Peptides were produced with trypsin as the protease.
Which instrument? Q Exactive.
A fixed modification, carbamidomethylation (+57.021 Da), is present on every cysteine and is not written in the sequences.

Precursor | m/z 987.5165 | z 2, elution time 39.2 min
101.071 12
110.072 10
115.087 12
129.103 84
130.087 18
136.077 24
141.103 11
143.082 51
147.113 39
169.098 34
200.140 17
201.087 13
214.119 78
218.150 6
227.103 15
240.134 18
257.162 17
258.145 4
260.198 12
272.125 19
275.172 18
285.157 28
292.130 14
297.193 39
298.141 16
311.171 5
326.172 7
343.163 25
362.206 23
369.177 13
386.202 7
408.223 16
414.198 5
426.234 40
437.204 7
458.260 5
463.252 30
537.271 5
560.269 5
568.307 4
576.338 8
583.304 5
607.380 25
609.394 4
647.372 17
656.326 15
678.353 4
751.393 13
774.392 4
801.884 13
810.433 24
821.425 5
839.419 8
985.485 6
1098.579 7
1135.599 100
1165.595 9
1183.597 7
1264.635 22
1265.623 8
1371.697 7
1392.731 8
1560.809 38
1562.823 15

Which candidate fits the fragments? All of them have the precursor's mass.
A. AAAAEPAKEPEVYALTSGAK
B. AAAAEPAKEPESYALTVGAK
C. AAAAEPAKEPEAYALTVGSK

Selected: A, AAAAEPAKEPEVYALTSGAK. Count the b and y ions that match: 18 for A, 13 for B and 11 for C.

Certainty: confident, 99%
Peak assignments: 115.087 a2; 129.103 y1-18; 130.087 y1-17; 136.077 immonium Y; 141.103 int(PA-28); 143.082 b2; 147.113 y1; 169.098 int(PA); 200.140 y2-18; 201.087 int(AE); 214.119 b3; 218.150 y2; 227.103 int(EP); 257.162 y3-18; 258.145 y3-17; 272.125 int(AAE); 275.172 y3; 285.157 b4; 297.193 int(PAK); 298.141 int(AEP); 326.172 int(PEV); 343.163 int(AAAE); 362.206 y4; 369.177 int(AAEP); 386.202 a5; 414.198 b5; 426.234 int(EPAK); 463.252 y5; 560.269 int(PEVYA); 568.307 y11(2+); 576.338 y6; 647.372 y7; 810.433 y8; 821.425 b9-18; 839.419 b9; 1135.599 y11; 1264.635 y12; 1392.731 y13; 1560.809 y15